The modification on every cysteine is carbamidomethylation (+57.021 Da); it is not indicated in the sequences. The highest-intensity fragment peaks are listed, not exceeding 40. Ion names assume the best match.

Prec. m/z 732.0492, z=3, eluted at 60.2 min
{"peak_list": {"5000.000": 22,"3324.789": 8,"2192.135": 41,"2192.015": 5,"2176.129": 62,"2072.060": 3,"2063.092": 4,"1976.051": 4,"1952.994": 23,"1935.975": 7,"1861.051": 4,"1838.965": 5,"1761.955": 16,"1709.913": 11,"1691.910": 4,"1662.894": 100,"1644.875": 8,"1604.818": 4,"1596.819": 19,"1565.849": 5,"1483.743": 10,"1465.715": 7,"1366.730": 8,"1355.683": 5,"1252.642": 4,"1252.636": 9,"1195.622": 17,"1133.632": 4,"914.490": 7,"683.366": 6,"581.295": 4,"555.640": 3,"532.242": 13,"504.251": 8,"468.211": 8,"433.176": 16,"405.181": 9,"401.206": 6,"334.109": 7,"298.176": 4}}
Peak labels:
| m/z | ion |
|---|---|
| 1195.622 | y11 |
| 1252.642 | y12 +G |
| 683.366 | y13^2 +L |
| 1565.849 | y15 +SL |
| 1662.894 | y16 +P |
| 1761.955 | y17 +V |
| 1861.051 | y18 +V |
| 1976.051 | y19 +D |
| 2063.092 | y20 +S |
| 334.109 | b3 +MSD |
| 433.176 | b4 +V |
| 532.242 | b5 +V |
| 1644.875 | y16-H2O |
| 405.181 | a4 |
| 504.251 | a5 |
| 298.176 | internal-PSL |
| 401.206 | internal-SDVV |
Likeliest peptide: MSDVVPSLLGPNSAATHTLQR - highly likely
Mods: none; Molecular formula: C93H156N28O31S; Calculated monoisotopic mass: 2193.1212 Da; Precursor error: +2.1 ppm; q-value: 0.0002; Measured neutral mass: 2193.126 Da

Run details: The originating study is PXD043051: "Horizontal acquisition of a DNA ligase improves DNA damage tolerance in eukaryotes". The analysed material came from Adineta vaga. Conditions of this sample: material: whole animal soluble protein extract. Digestion of the proteins employed trypsin. MS used: timsTOF Pro.